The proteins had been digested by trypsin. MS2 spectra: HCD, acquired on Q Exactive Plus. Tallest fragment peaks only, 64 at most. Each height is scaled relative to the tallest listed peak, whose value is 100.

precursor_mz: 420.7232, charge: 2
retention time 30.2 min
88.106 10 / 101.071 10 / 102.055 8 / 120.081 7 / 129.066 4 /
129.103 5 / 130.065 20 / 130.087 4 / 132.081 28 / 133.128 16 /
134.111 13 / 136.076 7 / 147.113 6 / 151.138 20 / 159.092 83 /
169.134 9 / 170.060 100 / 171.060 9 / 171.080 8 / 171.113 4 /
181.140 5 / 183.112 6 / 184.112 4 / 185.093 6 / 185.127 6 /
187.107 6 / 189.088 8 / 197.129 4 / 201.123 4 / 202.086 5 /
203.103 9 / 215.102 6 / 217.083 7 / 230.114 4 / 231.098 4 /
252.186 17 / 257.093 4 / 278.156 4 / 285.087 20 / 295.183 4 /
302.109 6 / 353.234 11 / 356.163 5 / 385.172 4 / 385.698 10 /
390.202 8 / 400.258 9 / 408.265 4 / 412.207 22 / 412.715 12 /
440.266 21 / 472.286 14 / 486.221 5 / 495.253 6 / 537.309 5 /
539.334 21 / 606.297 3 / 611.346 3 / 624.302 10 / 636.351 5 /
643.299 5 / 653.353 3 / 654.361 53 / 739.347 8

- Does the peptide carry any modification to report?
  Yes. Mods: a SILAC label on K7.

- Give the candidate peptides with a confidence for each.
  WDVSTTK[Label:2H(4)] (99%)

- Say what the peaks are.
  151.138: y(1), 252.186: y(2), 353.234: y(3), 440.266: y(4), 539.334: y(5), 654.361: y(6), 133.128: y(1)-H2O, 134.111: y(1)-NH3, 636.351: y(6)-H2O, 412.207: parent-NH3²⁺, 159.092: imm. W